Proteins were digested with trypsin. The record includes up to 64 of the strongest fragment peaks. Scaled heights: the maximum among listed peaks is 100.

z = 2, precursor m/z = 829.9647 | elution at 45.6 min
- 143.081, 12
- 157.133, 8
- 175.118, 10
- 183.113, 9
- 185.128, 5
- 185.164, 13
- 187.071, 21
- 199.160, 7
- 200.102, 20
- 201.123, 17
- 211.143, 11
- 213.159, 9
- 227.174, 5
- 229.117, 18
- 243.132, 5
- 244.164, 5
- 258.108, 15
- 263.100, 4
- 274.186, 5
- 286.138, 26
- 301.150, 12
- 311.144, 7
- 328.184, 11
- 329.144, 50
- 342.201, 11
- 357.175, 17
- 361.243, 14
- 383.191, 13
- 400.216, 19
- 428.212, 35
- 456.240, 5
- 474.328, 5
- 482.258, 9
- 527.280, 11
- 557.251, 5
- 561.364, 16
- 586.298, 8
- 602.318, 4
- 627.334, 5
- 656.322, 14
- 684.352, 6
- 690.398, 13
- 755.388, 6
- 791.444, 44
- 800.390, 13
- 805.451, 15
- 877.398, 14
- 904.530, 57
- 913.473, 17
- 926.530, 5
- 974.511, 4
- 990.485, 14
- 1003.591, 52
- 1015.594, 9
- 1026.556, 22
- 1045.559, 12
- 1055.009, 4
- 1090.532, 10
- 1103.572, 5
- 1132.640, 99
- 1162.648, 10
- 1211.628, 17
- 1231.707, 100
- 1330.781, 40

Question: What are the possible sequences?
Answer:
1) AAGEVVEVLTESLTLK, 0.99

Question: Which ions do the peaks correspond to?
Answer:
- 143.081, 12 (b2)
- 157.133, 8 (unassigned)
- 175.118, 10 (unassigned)
- 183.113, 9 (internal SL-H2O)
- 185.128, 5 (unassigned)
- 185.164, 13 (internal VL-CO)
- 187.071, 21 (internal GE)
- 199.160, 7 (unassigned)
- 200.102, 20 (b3)
- 201.123, 17 (internal SL)
- 211.143, 11 (unassigned)
- 213.159, 9 (internal VL)
- 227.174, 5 (unassigned)
- 229.117, 18 (internal EV)
- 243.132, 5 (unassigned)
- 244.164, 5 (unassigned)
- 258.108, 15 (internal AGE)
- 263.100, 4 (unassigned)
- 274.186, 5 (unassigned)
- 286.138, 26 (internal GEV)
- 301.150, 12 (a4)
- 311.144, 7 (unassigned)
- 328.184, 11 (internal EVV)
- 329.144, 50 (b4)
- 342.201, 11 (internal EVL)
- 357.175, 17 (internal AGEV)
- 361.243, 14 (y3)
- 383.191, 13 (unassigned)
- 400.216, 19 (a5)
- 428.212, 35 (b5)
- 456.240, 5 (unassigned)
- 474.328, 5 (y4)
- 482.258, 9 (unassigned)
- 527.280, 11 (b6)
- 557.251, 5 (unassigned)
- 561.364, 16 (y5)
- 586.298, 8 (unassigned)
- 602.318, 4 (unassigned)
- 627.334, 5 (unassigned)
- 656.322, 14 (b7)
- 684.352, 6 (unassigned)
- 690.398, 13 (y6)
- 755.388, 6 (b8)
- 791.444, 44 (y7)
- 800.390, 13 (unassigned)
- 805.451, 15 (unassigned)
- 877.398, 14 (unassigned)
- 904.530, 57 (y8)
- 913.473, 17 (unassigned)
- 926.530, 5 (unassigned)
- 974.511, 4 (unassigned)
- 990.485, 14 (unassigned)
- 1003.591, 52 (y9)
- 1015.594, 9 (unassigned)
- 1026.556, 22 (unassigned)
- 1045.559, 12 (unassigned)
- 1055.009, 4 (unassigned)
- 1090.532, 10 (unassigned)
- 1103.572, 5 (unassigned)
- 1132.640, 99 (y10)
- 1162.648, 10 (unassigned)
- 1211.628, 17 (unassigned)
- 1231.707, 100 (y11)
- 1330.781, 40 (y12)